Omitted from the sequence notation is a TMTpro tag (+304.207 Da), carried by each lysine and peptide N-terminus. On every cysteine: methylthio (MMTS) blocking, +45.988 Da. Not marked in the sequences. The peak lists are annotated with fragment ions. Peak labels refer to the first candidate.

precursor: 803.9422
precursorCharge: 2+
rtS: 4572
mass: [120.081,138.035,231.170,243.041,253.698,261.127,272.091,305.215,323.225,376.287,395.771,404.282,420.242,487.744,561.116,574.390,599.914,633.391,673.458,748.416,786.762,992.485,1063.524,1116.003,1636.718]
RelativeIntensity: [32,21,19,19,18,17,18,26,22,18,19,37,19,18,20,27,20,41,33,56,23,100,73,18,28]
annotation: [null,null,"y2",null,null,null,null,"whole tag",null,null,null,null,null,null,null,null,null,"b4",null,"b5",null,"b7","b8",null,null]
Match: GLGTDEDAIISVL (prob. 0.85)
Molecular formula: C64[13C]7H120N14[15N]2O25
Monoisotopic mass: 1605.8786 Da
Bond coverage: 5 of 12
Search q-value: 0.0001
Organism: Homo sapiens
Measured neutral mass: 1605.870 Da
Peptide ends: one end was not made by the enzyme
Residues whose order the peaks leave open: G1-T4, E6-D7, I9-S11, V12-L13

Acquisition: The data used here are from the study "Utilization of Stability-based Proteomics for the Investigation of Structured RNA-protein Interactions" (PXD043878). The sample was prepared from Homo sapiens. Sample details: strain: LNCaP; material: nuclear lysate. Protease for the digest: trypsin. Acquisition: HCD on Orbitrap Exploris 480.